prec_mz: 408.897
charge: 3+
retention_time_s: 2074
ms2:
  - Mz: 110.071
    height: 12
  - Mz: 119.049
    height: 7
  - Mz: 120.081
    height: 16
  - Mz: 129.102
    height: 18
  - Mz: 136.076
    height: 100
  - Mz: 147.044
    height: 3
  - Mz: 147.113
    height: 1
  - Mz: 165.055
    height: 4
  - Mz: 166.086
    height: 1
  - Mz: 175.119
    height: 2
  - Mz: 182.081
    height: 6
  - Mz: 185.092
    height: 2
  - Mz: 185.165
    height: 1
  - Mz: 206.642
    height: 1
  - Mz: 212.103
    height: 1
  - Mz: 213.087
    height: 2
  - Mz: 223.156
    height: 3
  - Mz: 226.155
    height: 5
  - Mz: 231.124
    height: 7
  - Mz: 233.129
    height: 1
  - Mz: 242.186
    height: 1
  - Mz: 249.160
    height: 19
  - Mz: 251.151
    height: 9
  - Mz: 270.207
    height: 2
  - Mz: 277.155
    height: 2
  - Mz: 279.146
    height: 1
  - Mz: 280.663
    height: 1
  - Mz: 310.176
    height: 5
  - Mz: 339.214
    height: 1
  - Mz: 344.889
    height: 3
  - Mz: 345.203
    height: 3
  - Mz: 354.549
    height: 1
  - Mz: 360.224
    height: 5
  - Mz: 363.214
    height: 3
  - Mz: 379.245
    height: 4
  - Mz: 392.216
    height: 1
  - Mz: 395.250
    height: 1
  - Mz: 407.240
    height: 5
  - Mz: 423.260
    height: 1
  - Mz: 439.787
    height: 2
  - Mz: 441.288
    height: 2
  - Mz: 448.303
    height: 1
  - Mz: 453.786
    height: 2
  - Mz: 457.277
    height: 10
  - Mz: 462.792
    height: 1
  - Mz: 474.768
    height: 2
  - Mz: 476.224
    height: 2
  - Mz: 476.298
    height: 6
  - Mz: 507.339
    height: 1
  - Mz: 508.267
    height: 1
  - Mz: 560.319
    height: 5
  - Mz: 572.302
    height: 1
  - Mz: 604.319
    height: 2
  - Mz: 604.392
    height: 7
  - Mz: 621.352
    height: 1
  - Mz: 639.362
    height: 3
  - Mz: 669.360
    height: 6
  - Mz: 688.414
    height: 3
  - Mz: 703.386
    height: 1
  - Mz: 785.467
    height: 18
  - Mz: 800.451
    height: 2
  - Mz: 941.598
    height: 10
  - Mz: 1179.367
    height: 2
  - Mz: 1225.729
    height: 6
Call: YIYPKHLKY
Posterior probability: 0.99
Mods: none; Matched intensity: 59%; Backbone bonds with an ion: 7 of 8; Source protein: Dedicator of cytokinesis protein 10 (DOCK10, Q96BY6); Location: 676-684; Species: Homo sapiens; Measured neutral mass: 1223.669 Da; Residues the ladder does not order: Y1-I2
Peak identities: 182.081 = y1; 310.176 = y2; 423.260 = y3; 560.319 = y4; 280.663 = y4(2+); 688.414 = y5; 785.467 = y6; 474.768 = y7(2+); 277.155 = b2; 249.160 = a2; 223.156 = internal HL-CO; 226.155 = internal PK; 242.186 = internal LK; 251.151 = internal HL; 363.214 = internal PKH; 379.245 = internal KHL; 476.298 = internal PKHL; 507.339 = internal KHLK; 604.392 = internal PKHLK; 110.071 = imm H; 136.076 = imm Y

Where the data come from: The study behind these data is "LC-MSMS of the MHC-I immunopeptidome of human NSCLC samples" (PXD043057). The biological source of the sample is Homo sapiens. No protease was used to prepare these peptides. Data acquired on orbitrap.